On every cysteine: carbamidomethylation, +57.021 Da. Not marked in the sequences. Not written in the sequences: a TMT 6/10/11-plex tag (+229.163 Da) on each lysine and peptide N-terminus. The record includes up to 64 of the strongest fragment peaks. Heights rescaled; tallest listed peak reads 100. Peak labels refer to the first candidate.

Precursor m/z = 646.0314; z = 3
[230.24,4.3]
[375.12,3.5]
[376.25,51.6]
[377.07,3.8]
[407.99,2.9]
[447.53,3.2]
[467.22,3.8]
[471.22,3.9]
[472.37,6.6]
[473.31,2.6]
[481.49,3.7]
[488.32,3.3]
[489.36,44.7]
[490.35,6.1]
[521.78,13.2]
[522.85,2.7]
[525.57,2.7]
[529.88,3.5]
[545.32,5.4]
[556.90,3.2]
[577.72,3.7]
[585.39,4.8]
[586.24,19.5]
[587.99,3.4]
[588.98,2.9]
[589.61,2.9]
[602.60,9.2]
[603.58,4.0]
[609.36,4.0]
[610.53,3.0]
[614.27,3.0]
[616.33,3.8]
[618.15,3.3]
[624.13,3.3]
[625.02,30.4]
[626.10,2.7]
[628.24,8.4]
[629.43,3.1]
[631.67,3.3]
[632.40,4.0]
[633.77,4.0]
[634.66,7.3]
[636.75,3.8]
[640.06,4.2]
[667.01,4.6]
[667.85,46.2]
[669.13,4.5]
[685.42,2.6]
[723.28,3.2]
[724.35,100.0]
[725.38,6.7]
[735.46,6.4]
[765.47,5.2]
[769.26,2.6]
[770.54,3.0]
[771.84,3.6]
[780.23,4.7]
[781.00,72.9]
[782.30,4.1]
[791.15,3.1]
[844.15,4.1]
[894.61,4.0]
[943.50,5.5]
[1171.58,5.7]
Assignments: 376.25 = y1+, 489.36 = y2+, 765.47 = y4+, 894.61 = y5+, 943.50 = b7+, 521.78 = b8++, 1171.58 = b9+, 586.24 = b9++, 724.35 = b11++, 781.00 = b12++, 585.39 = y3-NH3+, 602.60 = y3+ or y8-NH3++, 667.85 = b10++ or y9++, 377.07 = y1+ isotope, 490.35 = y2+ isotope
Ranked matches:
#1 AEGDNQVVEYLLK (prob. 0.99)
Molecular formula: C81[13C]8H144N18[15N]2O27
Explained intensity: 64%
Backbone bonds with an ion: 5 of 12
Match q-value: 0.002
Organism: Paratrimastix pyriformis
Observed mass: 1935.072 Da
Cleavage: one end was not made by the enzyme
Residues the ladder does not order: A1-V7, Y10-L11

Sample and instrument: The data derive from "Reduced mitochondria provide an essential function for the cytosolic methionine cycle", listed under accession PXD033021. The sample material stems from Paratrimastix pyriformis. Protease for the digest: trypsin. The mass spectrometer used was Orbitrap Fusion, with CID as the fragmentation method. Expect fragment mass errors of up to 0.5 m/z.